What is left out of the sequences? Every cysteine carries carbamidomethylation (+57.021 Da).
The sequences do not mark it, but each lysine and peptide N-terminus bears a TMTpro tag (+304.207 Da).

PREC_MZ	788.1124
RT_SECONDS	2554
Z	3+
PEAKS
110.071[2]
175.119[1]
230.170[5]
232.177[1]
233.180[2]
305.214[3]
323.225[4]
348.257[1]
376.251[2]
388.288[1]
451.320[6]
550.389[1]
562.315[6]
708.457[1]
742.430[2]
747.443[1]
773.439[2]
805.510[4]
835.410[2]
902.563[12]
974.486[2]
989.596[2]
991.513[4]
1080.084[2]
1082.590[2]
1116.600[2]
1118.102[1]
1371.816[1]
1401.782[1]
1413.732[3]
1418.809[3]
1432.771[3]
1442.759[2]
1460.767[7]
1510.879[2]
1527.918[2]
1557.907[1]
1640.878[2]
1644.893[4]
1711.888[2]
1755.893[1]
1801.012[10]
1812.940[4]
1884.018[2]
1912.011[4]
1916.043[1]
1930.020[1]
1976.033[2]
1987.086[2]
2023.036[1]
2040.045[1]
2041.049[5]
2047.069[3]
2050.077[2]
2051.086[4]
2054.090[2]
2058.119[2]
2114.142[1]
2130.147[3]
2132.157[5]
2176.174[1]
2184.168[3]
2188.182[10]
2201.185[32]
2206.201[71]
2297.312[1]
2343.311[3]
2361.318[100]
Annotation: y1 at 451.32, y2 at 550.39, y4 at 708.46, y5 at 805.51, y6 at 902.56, y7 at 989.60, y11 at 1371.82, y12 at 1527.92, y15 at 1801.01, y16 at 1916.04, y17 at 1987.09, b1 at 376.25, b3 at 562.32, b6 at 835.41, b7 at 991.51, b12 at 1460.77, b15 at 1711.89, b16 at 1812.94, b17 at 1912.01, y12-NH3 at 1510.88, b7-NH3 at 974.49, b12-H2O at 1442.76, a1 at 348.26, a12 at 1432.77, a17 at 1884.02, intact tag at 305.21
Peptide candidates:
#1 AADSGERPLATSPPGTVK 99%
Modified residues: only the fixed ones
Molecular formula: C90[13C]14H174N24[15N]4O33
Calculated mass: 2361.3149 Da
Error: +0.2 ppm
Matched intensity: 23%
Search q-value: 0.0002
Observed mass: 2361.315 Da
Stretches of unproven order: S4-E6, P8-T11

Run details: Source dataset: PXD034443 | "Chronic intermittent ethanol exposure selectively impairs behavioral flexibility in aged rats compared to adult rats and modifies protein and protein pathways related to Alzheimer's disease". The sample was prepared from Rattus norvegicus. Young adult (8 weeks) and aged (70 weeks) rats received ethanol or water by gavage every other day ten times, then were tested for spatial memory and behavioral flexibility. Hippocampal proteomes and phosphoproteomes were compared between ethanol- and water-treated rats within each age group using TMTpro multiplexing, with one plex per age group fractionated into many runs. Conditions of this sample: material: hippocampus; time: young adult (8 weeks old at start); tmt mix: ethanol gavage and water gavage rats; fraction: 24. The protease used was trypsin. MS used: Q Exactive HF.